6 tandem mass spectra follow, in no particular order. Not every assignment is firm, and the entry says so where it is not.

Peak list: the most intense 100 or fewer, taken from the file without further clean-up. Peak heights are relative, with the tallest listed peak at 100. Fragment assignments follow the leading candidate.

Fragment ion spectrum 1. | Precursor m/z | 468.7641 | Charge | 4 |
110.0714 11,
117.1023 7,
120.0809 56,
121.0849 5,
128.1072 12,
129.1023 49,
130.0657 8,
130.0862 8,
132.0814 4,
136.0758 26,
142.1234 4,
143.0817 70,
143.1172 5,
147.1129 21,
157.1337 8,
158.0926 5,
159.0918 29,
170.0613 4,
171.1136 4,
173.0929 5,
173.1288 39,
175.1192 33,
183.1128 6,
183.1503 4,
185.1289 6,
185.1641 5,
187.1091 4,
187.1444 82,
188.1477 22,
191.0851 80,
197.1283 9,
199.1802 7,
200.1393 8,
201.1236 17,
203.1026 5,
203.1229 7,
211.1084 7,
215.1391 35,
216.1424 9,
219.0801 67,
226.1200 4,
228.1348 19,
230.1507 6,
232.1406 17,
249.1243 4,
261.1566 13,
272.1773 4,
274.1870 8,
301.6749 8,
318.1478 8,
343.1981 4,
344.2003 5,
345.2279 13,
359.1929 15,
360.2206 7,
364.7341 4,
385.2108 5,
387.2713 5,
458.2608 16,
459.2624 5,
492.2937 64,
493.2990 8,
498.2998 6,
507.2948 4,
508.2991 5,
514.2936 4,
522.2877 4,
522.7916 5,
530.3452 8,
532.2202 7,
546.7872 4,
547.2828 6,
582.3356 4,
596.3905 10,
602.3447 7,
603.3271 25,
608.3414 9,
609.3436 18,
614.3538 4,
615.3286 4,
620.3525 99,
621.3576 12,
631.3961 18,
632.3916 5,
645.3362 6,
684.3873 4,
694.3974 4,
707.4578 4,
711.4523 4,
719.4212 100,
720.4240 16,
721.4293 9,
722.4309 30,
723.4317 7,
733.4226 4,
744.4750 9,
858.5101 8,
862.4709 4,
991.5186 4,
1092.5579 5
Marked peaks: y1 (175.1192) | y4 (530.3452) | y5 (631.3961) | y6 (744.4750) | y7 (858.5101) | y8++ (522.7916) | b2 (230.1507) | b3 (359.1929) | b4 (458.2608) | y1-NH3 (158.0926) | y3-NH3++ (200.1393) | y5-NH3 (614.3538) | y8-NH3++ (514.2936) | W immonium (159.0918) | b4 iso1 (459.2624)
Match: TKEVIQEWNLTNIKR
Chance of being right: 90%
Other contenders: none close
Elemental formula: C83H138N24O25
Explained intensity: 11%
Measured neutral mass: 1871.027 Da
Order not shown by the fragments: T1-K2, I5-E7, N12-K14

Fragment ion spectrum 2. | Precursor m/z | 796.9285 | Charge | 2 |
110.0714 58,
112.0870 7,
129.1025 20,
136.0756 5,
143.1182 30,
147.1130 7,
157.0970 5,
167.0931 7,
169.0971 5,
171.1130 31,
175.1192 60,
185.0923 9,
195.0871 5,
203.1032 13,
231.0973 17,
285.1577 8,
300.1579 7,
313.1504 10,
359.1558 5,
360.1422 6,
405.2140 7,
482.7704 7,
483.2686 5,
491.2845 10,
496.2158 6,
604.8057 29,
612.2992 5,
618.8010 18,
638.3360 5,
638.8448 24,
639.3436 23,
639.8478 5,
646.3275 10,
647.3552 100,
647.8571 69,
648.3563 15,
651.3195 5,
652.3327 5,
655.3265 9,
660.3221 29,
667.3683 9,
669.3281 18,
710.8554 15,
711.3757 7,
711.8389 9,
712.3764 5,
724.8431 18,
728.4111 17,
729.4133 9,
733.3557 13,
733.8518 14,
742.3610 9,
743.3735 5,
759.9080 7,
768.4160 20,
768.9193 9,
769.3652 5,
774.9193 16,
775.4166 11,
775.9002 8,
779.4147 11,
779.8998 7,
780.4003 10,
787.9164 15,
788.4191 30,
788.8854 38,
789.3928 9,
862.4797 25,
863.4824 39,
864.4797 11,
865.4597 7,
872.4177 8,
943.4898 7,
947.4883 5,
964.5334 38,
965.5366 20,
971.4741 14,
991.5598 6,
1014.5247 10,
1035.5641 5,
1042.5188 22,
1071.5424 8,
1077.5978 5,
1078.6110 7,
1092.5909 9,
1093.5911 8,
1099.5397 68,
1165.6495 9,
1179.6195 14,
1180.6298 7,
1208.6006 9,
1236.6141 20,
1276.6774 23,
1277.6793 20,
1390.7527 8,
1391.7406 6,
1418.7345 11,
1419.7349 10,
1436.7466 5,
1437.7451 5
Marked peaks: y1 (175.1192) | y6 (728.4111) | y8++ (491.2845) | y12++ (647.3552) | y14++ (768.4160) | b2 (171.1130) | b3 (300.1579) | b7 (612.2992) | b9 (865.4597) | b14 (1418.7345) | y6-NH3 (711.3757) | y8-NH3 (964.5334) | y8-NH3++ (482.7704) | y9-NH3 (1035.5641) | y10-NH3 (1092.5909) | y11-NH3 (1179.6195) | y12-NH3 (1276.6774) | y12-NH3++ (638.8448) | y14-NH3++ (759.9080) | a2 (143.1182) | a14 (1390.7527) | parent-H2O++ (787.9164) | parent-NH3++ (788.4191) | internal PSGA (313.1504) | R-NH3 immonium (112.0870) | y8-NH3++ iso1 (483.2686) | y12-NH3++ iso1 (639.3436) | y12-NH3++ iso2 (639.8478) | y12++ iso1 (647.8571) | y12++ iso2 (648.3563) | y6-NH3 iso1 (712.3764) | y6 iso1 (729.4133) | y14++ iso1 (768.9193) | y8-NH3 iso1 (965.5366) | y10-NH3 iso1 (1093.5911) | y11-NH3 iso1 (1180.6298) | y12-NH3 iso1 (1277.6793) | b14 iso1 (1419.7349)
Match: GLEPSGAPRPNLTQR
Chance of being right: 99%
Other contenders: none close
Elemental formula: C67H113N23O22
Explained intensity: 47%
Measured neutral mass: 1591.842 Da
Order not shown by the fragments: P4-A7, P8-R9, P10-Q14

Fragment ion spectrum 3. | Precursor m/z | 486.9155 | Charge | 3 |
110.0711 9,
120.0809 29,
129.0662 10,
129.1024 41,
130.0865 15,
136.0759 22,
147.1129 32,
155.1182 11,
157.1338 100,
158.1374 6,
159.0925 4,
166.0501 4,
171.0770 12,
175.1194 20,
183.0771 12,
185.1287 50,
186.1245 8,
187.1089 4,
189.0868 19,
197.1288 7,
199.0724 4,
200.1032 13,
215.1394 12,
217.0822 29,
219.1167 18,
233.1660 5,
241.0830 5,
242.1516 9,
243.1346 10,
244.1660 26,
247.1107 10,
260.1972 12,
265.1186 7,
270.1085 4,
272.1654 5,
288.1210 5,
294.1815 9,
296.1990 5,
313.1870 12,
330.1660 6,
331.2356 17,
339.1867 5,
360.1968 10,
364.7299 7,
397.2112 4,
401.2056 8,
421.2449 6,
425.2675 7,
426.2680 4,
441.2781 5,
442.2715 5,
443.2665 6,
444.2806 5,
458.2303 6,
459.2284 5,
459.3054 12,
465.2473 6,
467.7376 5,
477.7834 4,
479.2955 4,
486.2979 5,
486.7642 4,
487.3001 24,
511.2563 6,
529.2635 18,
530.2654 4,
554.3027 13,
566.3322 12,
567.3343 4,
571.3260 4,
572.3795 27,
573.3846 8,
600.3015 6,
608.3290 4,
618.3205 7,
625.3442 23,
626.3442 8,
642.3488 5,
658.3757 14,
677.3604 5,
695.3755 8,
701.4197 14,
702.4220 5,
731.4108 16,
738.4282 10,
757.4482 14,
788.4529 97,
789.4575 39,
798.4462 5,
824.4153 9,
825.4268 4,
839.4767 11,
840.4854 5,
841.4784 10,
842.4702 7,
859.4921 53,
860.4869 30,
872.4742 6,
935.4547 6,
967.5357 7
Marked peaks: y1 (147.1129) | y2 (294.1815) | y4 (479.2955) | y5 (566.3322) | y6 (695.3755) | y7 (824.4153) | b2 (247.1107) | b3 (360.1968) | y1-H2O (129.1024) | y1-NH3 (130.0865) | y6-H2O (677.3604) | y6-H2O++ (339.1867) | y8-NH3 (935.4547) | y8-H2O++ (467.7376) | b3-CH4SO (296.1990) | b4-CH4SO (443.2665) | b5-CH4SO (571.3260) | a2 (219.1167) | F immonium (120.0809) | y5 iso1 (567.3343)
Match: M[Oxidation]VLFQEESGKFK
Chance of being right: 90%
Other contenders: none close
Elemental formula: C66H103N15O20S
Explained intensity: 18%
Measured neutral mass: 1457.725 Da
Order not shown by the fragments: M1-V2, F4-Q5, G9-K10

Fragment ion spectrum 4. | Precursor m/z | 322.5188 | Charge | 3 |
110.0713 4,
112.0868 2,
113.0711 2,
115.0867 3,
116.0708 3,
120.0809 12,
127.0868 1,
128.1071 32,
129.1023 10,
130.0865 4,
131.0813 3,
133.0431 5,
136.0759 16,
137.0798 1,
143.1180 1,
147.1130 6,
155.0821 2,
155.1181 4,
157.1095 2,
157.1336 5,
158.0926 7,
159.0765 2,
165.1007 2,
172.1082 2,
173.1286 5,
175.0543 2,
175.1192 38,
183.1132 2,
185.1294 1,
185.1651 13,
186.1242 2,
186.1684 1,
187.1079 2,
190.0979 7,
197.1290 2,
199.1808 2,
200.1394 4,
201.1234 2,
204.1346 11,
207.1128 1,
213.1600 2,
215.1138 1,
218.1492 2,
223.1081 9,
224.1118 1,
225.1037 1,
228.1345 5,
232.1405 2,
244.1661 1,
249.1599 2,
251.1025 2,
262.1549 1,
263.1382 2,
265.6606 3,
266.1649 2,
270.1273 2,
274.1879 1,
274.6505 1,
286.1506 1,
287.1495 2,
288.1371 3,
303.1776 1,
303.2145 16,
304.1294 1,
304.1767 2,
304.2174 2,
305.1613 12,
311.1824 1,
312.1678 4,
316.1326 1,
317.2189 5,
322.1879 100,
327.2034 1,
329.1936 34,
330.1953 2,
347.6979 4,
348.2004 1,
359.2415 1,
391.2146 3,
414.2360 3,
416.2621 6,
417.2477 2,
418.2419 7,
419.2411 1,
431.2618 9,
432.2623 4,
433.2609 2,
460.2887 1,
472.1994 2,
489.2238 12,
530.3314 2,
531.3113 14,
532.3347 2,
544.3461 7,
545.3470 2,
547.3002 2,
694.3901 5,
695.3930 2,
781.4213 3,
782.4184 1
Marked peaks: y1 (175.1192) | y2 (274.1879) | y3++ (186.1242) | y6 (694.3901) | y6++ (347.6979) | y7 (781.4213) | y7++ (391.2146) | b2 (185.1294) | y1-H2O (157.1095) | y1-NH3 (158.0926) | a2 (157.1336) | a3 (244.1661) | R-NH3 immonium (112.0868) | y6++ iso1 (348.2004) | y6 iso1 (695.3930) | y7 iso1 (782.4184)
Match: IASEPPPVR
Chance of being right: 98%
Other contenders: none close
Elemental formula: C43H72N12O13
Explained intensity: 14%
Measured neutral mass: 964.535 Da
Order not shown by the fragments: I1-A2, E4-P6

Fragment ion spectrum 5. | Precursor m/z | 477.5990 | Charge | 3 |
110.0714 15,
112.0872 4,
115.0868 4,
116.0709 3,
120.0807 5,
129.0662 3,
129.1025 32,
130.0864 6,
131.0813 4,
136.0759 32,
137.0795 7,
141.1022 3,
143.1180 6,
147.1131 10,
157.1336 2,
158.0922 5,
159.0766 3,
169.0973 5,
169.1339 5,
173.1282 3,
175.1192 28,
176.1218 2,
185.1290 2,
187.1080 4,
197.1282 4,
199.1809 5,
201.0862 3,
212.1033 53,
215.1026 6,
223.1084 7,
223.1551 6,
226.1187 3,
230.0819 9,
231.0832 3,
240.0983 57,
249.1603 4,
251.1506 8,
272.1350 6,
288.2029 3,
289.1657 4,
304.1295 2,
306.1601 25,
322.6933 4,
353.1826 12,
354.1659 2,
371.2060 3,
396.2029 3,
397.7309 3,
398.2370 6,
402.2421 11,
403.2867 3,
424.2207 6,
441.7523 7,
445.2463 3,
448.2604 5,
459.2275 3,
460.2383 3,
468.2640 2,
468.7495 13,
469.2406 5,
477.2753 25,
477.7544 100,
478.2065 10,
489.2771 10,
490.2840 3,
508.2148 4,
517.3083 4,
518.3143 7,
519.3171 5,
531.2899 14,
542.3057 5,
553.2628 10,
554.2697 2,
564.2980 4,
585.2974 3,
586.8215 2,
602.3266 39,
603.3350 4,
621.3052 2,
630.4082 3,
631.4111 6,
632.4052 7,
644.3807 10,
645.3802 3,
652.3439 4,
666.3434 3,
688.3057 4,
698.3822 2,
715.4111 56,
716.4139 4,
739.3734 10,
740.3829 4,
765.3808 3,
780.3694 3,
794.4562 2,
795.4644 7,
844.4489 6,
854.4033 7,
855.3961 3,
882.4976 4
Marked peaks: y1 (147.1131) | y4 (448.2604) | y6 (644.3807) | y6++ (322.6933) | b2 (251.1506) | y1-H2O (129.1025) | y1-NH3 (130.0864) | b3-H2O (396.2029) | a2 (223.1551) | H immonium (110.0714) | Y immonium (136.0759) | Y immonium iso1 (137.0795) | y6 iso1 (645.3802)
Match: HLYASSKPVMGLK
Chance of being right: 90%
Other contenders: none close
Elemental formula: C65H107N17O17S
Explained intensity: 16%
Measured neutral mass: 1429.775 Da
Order not shown by the fragments: H1-L2, Y3-K7, P8-V9, M10-L12

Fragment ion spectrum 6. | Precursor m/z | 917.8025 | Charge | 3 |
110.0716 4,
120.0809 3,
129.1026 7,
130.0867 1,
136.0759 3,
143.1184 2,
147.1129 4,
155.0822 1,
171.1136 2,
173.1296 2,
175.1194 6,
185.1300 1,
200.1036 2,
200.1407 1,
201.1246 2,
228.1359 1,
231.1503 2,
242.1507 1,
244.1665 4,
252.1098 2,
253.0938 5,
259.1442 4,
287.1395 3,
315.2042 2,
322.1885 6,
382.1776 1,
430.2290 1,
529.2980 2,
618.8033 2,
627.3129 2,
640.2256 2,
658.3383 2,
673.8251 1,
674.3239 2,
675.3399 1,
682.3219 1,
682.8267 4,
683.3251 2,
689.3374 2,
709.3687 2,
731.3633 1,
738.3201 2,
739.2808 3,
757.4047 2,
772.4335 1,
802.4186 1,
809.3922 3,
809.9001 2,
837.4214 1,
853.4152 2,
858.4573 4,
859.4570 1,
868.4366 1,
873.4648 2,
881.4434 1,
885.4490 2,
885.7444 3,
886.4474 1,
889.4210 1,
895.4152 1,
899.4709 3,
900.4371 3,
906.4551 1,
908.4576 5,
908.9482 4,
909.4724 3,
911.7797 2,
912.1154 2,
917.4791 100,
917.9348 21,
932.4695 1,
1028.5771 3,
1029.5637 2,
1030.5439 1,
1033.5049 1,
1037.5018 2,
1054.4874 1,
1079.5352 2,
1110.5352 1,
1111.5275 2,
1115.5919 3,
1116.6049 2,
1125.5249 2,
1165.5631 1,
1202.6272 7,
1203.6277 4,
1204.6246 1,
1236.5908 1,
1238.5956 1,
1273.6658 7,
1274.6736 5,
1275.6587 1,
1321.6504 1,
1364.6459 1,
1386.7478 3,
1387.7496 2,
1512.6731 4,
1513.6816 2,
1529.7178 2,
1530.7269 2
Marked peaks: no ion series assigned
Match: not identified
Measured neutral mass: 2750.386 Da

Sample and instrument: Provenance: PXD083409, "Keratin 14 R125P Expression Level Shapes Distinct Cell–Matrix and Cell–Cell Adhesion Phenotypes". The sample was taken from Homo sapiens. Sample conditions: material: integrin adhesion complexes from keratinocytes; time: 72 h culture; extract: DTBP-crosslinked integrin adhesion complex isolation, in-gel trypsin digestion. Protein cleavage by trypsin. The measurements were made on Q Exactive HF.